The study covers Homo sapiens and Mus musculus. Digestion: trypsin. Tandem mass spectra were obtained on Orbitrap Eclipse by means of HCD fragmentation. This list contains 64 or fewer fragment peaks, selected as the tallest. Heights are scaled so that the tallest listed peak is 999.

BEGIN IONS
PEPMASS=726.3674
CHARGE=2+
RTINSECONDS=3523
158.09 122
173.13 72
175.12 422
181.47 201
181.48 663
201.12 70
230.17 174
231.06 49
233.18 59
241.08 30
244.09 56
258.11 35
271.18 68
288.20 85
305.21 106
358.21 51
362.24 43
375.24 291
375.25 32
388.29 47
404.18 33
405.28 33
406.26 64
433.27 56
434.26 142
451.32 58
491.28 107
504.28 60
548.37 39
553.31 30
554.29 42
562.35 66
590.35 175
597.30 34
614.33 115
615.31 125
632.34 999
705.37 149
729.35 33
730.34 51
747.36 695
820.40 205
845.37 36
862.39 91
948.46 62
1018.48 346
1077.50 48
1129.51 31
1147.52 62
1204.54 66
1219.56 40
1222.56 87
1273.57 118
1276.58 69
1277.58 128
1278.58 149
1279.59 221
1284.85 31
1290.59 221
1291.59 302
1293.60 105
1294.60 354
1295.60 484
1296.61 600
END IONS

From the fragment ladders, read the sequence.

Precursor: m/z 726.3674; charge: 2+; neutral mass: 1450.720 Da.

In the y series, reading runs from the C-terminus and begins at water plus a proton (19.018):
y1 175.12: +156.10 = R
y2 288.20: +113.08 = L/I
y3 375.24: +87.04 = S
y4 504.28: +129.04 = E
y5 632.34: +128.06 = Q
y6 747.36: +115.02 = D
y7 862.39: +115.03 = D
y? 1018.48: +156.09 = possibly R, or G + V
Between the last y ion and the whole peptide (MH+): 433.25 = E with the terminal +304.21

The b series goes from the N-terminus, and its starting value is a proton (1.007):
b1 434.26: +433.25 = E with the terminal +304.21
b2 491.28: +57.02 = G
b3 590.35: +99.07 = V
b4 705.37: +115.02 = D
b5 820.40: +115.03 = D
b6 948.46: +128.06 = Q
b7 1077.50: +129.04 = E
Between the last b ion and the whole peptide (MH+ - H2O): 356.22 = a gap (residues unknown)

Record: peptide (tmtpro)-EGVDDQESLR, matched; mass 1450.722 Da, calculated. The masses do not tell L from I, so that choice is not read from the ladders.

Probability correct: 0.99
Marked peaks: y1-NH3 at 158.09 | int(SL-CO) at 173.13 | y1 at 175.12 | int(SL) at 201.12 | int(DD) at 231.06 | int(DQ) at 244.09 | int(QE) at 258.11 | y2-NH3 at 271.18 | y2 at 288.20 | intact tag at 305.21 | y3-NH3 at 358.21 | y3 at 375.24 | a1 at 406.26 | b1 at 434.26 | b2 at 491.28 | y4 at 504.28 | a3 at 562.35 | b3 at 590.35 | y5-H2O at 614.33 | y5-NH3 at 615.31 | y5 at 632.34 | b4 at 705.37 | y6-H2O at 729.35 | y6-NH3 at 730.34 | y6 at 747.36 | b5 at 820.40 | y7-NH3 at 845.37 | y7 at 862.39 | b6 at 948.46 | y9 at 1018.48 | b7 at 1077.50